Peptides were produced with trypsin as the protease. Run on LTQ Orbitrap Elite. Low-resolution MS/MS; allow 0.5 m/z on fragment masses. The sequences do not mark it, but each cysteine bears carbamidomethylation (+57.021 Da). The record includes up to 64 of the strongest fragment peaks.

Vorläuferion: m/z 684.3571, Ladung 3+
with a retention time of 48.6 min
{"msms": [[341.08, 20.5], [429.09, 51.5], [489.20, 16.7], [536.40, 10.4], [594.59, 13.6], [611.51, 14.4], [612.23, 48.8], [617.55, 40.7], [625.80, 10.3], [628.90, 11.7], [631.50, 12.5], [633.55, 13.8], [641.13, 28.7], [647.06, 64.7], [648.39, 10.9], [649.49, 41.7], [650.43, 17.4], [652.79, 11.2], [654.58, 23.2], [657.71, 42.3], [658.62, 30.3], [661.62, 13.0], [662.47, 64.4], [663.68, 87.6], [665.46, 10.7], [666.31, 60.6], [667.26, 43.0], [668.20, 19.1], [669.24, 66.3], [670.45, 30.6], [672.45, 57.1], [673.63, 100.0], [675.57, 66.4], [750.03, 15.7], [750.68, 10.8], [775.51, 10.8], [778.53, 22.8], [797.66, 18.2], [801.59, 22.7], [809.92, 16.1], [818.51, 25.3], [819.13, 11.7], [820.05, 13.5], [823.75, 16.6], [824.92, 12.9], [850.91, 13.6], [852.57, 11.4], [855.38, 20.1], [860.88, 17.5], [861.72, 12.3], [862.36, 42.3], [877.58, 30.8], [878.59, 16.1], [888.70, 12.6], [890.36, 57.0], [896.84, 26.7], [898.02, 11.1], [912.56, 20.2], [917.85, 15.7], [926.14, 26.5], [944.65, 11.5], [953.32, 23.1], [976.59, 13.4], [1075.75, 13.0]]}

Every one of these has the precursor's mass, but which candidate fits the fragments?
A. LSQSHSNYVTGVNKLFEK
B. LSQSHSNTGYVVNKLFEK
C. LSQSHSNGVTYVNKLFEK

Option B. b and y ions matched to peaks: 11 for A, 15 for B and 10 for C.

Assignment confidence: confident
Marked peaks:
* 862.36 = y15++
* 649.49 = y11++
* 877.58 = y7
* 926.14 = y16++
* 818.51 = y14++
* 953.32 = b17++
* 778.53 = y6
* 912.56 = b9
* 855.38 = b8
* 878.59 = y7 13C
* 976.59 = y8
* 888.70 = b16++
* 536.40 = y4